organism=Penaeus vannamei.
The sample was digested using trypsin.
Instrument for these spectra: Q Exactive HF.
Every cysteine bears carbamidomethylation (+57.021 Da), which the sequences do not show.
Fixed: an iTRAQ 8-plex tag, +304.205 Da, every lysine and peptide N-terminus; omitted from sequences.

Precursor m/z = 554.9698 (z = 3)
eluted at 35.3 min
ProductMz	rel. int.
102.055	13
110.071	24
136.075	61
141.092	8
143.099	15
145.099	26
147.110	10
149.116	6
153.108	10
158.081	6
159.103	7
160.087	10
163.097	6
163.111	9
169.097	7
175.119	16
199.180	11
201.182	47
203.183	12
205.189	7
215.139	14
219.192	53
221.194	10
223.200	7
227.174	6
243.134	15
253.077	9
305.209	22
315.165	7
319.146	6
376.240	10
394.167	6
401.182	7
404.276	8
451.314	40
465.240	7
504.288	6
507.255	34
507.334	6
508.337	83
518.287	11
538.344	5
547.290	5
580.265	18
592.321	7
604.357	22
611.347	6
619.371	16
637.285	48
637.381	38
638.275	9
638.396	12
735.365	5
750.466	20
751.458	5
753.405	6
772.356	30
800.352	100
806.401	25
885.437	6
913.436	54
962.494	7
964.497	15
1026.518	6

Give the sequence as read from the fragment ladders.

The precursor sits at m/z 554.9698 with charge 3+, so the neutral mass is 1661.888 Da.

y ions read from the C-terminal end; the starting point is water plus a proton (19.018):
y1 451.314: +432.296 = K(+304.21)
y2 508.337: +57.023 = G
y3 637.381: +129.044 = E
y4 750.466: +113.085 = L/I
Step from the last y ion to MH+: 912.43 = a gap (residues unknown)

b ladder as read from the N-terminus, with a proton (1.007) as the base:
b1 465.240: +464.233 = C(+57.02) with the terminal +304.21
b2 580.265: +115.025 = D
b3 637.285: +57.020 = G
b4 800.352: +163.067 = Y
b5 913.436: +113.084 = L/I
b6 1026.518: +113.082 = L/I
Remaining mass between the last b ion and MH+ - H2O: 618.37 = a gap that may be K(+304.21) + W (this step gives no order)

The peptide CDGYLLEGK is the match, with a theoretical mass of 1661.891 Da. Note that the steps do not separate L from I.

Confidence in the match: near certain, 99%
Peak annotations:
ion	m/z
y1	451.314
y2	508.337
y3	637.381
y4	750.466
b1	465.240
b2	580.265
b3	637.285
b4	800.352
b5	913.436
b6	1026.518
y3-H2O	619.371
a4	772.356
a5	885.437
int. LL-CO	199.180
int. LE-CO	215.139
int. LL	227.174
int. LE	243.134
E immonium	102.055
Y immonium	136.075
intact tag	305.209